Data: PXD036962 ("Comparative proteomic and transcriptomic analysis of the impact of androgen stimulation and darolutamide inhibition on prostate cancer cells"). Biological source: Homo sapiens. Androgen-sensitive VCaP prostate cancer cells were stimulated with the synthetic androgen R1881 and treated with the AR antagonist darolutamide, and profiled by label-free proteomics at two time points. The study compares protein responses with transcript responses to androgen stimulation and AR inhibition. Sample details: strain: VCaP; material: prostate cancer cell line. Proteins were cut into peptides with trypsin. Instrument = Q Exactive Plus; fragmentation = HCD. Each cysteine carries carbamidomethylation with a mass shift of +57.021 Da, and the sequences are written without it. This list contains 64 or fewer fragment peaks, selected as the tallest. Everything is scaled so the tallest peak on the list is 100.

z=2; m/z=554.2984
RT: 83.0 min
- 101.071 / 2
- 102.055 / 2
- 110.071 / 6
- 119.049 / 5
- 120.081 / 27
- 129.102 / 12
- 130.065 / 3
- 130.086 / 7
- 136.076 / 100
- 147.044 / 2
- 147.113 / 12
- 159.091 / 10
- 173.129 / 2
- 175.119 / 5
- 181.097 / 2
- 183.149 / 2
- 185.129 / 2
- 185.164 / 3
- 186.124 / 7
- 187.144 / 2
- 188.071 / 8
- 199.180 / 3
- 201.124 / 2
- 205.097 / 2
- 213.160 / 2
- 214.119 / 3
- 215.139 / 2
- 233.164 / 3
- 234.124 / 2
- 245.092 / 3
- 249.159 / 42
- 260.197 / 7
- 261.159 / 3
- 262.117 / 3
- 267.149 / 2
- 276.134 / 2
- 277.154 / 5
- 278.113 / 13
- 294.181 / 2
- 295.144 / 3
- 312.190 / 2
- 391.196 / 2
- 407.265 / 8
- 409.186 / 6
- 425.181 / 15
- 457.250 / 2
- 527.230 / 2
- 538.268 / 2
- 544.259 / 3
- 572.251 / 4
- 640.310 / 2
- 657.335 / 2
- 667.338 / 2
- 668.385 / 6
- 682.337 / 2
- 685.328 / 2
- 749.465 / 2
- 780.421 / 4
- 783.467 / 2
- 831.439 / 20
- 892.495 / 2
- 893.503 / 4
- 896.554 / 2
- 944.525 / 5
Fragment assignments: immonium Y at 136.076 | a2 at 249.159 | immonium F at 120.081 | y6 at 831.439 | int YNF at 425.181 | int YN at 278.113 | y1-H2O at 129.102 | y1 at 147.113 | y3 at 407.265 | y2 at 260.197 | y1-NH3 at 130.086 | int NFF at 409.186 | b2 at 277.154 | y7 at 944.525 | int YNFF at 572.251 | int FL-CO at 233.164 | int FF at 295.144 | int NF at 262.117 | int FL at 261.159 | int NF-CO at 234.124 | int LYN at 391.196 | int LYNF at 538.268 | int FF-CO at 267.149
Match: YLYNFFLK [0.99]
Formula: C58H78N10O12; Theoretical neutral mass: 1106.5801 Da; Precursor mass error: +2.0 ppm; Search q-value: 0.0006; Taxon: Homo sapiens; Measured neutral mass: 1106.582 Da